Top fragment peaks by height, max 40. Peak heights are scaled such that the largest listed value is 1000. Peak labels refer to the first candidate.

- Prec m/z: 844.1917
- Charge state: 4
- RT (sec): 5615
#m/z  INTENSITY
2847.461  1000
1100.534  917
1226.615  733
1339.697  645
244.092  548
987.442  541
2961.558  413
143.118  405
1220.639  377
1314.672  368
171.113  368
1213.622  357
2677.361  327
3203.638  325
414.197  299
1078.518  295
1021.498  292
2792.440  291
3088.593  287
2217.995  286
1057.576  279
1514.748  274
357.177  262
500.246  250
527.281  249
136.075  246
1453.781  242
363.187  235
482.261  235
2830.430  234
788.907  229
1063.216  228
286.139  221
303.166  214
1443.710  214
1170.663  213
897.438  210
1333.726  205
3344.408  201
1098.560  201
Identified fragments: 363.187 y3, 500.246 y4, 1100.534 y9, 1213.622 y10, 1314.672 y11, 1443.710 y12, 1514.748 y13, 2677.361 y22, 2847.461 y24, 3088.593 y26, 3203.638 y27, 171.113 b2, 286.139 b3, 414.197 b4, 527.281 b5, 2830.430 y24-NH3, 143.118 a2, 244.092 internal DQ, 357.177 internal DQL, 136.075 imm. Y
Peptide: AVDQLGLTYRPQQLYLAETILDQLMHSEK (strong, 90%)
Elemental formula: C150H241N39O47S
Calculated mass: 3372.7388 Da
Error: -0.3 ppm
Intensity explained: 54%
Protein: 3'-5' exonuclease DinG (dinG, Q99U34)
Protein positions: 243-271
Species: Staphylococcus aureus

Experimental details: The origin of the sample is Staphylococcus aureus. Sample details: extract: insoluble protein fraction, trypsin digest. Proteolysis was carried out with trypsin. Recorded on Q Exactive.